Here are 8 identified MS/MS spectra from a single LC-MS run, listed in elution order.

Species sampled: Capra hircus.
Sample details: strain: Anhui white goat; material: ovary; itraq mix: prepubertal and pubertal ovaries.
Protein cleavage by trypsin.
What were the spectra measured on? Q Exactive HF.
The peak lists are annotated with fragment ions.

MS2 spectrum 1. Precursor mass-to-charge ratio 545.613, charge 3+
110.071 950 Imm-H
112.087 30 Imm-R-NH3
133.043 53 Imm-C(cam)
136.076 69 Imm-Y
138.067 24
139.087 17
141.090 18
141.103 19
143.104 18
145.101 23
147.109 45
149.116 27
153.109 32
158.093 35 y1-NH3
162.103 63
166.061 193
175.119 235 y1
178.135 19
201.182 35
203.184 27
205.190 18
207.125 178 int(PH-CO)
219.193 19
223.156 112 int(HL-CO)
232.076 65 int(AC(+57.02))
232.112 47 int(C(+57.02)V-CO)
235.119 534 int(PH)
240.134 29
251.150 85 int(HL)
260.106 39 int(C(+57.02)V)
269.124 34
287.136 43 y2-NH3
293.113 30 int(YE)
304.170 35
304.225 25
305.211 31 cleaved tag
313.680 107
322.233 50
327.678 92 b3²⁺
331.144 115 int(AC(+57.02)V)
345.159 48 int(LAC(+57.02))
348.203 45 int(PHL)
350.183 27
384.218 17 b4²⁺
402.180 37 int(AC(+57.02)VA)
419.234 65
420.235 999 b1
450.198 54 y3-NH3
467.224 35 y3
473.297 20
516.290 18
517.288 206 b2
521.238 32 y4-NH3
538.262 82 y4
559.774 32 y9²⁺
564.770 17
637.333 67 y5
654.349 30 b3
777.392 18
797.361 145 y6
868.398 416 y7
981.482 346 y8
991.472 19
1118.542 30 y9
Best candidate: (+304.21)-DPHLAC(+57.02)VAYER [0.99]

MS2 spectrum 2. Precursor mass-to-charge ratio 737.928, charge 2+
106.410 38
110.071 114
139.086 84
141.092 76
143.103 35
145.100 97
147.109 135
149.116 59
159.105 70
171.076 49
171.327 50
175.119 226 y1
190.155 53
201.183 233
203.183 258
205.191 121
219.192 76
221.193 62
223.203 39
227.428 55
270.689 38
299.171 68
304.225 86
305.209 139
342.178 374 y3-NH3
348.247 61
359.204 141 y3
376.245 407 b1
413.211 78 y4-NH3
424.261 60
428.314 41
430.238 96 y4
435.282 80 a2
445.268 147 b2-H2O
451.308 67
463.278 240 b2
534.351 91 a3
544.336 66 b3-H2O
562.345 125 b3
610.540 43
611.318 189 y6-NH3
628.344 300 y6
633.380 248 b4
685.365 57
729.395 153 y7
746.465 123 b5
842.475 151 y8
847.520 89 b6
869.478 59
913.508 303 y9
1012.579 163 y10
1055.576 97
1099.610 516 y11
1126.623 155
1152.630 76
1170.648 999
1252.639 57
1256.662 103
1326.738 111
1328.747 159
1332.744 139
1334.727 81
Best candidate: (+304.21)-ASVALTPTAPSR [0.99]

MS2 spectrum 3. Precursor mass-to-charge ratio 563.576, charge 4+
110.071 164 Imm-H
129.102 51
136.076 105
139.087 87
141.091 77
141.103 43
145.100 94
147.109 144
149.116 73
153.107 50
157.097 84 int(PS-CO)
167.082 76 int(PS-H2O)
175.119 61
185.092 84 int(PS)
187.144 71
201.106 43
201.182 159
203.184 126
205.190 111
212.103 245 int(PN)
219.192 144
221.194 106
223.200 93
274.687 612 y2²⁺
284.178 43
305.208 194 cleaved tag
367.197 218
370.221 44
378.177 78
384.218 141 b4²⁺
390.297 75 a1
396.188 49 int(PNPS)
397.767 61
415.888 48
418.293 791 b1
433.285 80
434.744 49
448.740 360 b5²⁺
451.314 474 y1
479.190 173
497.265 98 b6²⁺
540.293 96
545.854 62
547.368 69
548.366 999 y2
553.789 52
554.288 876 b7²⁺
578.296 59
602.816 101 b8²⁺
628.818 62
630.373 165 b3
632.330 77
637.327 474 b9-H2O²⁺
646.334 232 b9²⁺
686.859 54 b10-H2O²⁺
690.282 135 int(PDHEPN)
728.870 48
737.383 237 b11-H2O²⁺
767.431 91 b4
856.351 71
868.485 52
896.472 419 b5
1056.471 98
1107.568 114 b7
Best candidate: (+304.21)-IPDHEPNPSVTIVPK(+304.21) [0.99]
Protein's organism: Capra hircus

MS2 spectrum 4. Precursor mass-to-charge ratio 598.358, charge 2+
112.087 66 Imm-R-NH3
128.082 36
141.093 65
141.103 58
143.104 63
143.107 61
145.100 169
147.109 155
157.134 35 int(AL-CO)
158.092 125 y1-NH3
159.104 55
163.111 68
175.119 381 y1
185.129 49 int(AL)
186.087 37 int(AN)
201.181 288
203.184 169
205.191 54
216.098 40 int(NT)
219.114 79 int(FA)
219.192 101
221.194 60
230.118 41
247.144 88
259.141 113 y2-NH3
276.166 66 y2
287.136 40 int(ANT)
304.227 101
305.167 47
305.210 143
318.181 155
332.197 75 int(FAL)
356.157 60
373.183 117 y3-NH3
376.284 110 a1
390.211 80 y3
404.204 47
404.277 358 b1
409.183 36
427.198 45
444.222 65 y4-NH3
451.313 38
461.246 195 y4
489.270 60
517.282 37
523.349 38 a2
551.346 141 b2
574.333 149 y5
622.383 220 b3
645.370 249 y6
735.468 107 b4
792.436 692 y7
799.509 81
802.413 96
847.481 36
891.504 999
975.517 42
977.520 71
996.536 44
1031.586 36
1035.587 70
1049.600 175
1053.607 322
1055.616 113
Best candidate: (+304.21)-VFALANTR [0.99]

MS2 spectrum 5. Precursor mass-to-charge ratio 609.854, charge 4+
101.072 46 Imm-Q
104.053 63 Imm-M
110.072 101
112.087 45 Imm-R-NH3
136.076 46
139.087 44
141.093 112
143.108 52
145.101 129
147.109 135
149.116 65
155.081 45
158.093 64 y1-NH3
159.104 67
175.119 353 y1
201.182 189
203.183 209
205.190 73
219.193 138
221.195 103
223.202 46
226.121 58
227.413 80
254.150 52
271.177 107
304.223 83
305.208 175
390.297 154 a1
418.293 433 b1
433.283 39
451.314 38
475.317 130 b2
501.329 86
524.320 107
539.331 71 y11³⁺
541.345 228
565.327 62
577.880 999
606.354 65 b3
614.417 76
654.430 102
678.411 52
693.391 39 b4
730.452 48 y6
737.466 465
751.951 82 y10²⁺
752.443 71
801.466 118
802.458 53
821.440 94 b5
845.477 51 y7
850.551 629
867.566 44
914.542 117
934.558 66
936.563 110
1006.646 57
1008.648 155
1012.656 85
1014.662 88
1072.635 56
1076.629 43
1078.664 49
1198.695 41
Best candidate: (+304.21)-LGMSQIPQK(+304.21)DLLETVR [0.99]

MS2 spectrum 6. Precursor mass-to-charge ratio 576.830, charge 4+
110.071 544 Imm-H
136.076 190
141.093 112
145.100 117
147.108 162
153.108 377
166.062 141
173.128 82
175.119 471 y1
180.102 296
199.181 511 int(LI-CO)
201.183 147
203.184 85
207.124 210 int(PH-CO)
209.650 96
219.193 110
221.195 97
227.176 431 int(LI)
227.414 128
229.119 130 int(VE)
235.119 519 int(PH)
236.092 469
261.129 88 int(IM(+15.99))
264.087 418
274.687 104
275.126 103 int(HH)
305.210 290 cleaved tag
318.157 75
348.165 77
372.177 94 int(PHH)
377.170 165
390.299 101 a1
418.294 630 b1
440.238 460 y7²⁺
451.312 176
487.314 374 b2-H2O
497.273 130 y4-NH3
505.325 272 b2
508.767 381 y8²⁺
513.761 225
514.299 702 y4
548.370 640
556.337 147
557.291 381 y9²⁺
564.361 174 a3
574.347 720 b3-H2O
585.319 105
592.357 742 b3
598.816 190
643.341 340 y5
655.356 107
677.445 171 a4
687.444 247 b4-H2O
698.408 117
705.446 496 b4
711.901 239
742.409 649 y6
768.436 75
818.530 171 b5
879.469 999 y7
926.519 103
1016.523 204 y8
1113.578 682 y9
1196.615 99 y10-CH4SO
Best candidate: (+304.21)-LSSLIIIM(+15.99)PHHVEPLER [0.99]

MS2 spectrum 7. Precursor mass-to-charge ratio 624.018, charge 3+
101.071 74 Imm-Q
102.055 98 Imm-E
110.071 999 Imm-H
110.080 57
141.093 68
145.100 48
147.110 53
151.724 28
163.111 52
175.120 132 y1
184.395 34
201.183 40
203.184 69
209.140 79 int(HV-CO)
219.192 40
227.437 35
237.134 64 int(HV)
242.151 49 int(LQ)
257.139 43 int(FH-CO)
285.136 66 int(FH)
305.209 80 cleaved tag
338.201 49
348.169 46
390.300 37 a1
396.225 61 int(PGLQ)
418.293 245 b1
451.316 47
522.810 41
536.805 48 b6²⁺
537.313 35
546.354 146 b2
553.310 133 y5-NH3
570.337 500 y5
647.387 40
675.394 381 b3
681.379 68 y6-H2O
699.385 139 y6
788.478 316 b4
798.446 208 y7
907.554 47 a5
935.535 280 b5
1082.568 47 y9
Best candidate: (+304.21)-IQELFHVEPGLQR [0.99]

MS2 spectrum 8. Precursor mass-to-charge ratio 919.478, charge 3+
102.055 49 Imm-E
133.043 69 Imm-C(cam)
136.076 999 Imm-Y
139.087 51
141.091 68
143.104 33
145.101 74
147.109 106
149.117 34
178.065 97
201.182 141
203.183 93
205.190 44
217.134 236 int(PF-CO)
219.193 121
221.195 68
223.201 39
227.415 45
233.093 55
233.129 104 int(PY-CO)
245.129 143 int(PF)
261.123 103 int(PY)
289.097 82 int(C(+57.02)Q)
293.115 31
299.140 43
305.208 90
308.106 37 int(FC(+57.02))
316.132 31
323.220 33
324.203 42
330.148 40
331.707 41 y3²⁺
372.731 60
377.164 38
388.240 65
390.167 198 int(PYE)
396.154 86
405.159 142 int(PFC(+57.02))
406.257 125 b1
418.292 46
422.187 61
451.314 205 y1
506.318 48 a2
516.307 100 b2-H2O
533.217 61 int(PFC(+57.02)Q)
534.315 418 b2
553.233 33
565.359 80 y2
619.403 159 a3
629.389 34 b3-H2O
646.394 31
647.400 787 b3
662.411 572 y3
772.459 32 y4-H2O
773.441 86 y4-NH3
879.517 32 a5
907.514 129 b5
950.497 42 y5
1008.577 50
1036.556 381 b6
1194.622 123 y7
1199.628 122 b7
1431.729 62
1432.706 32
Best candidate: (+304.21)-TQLPYEYYSLPFC(+57.02)QPNK(+304.21) [0.99]
Protein's organism: Capra hircus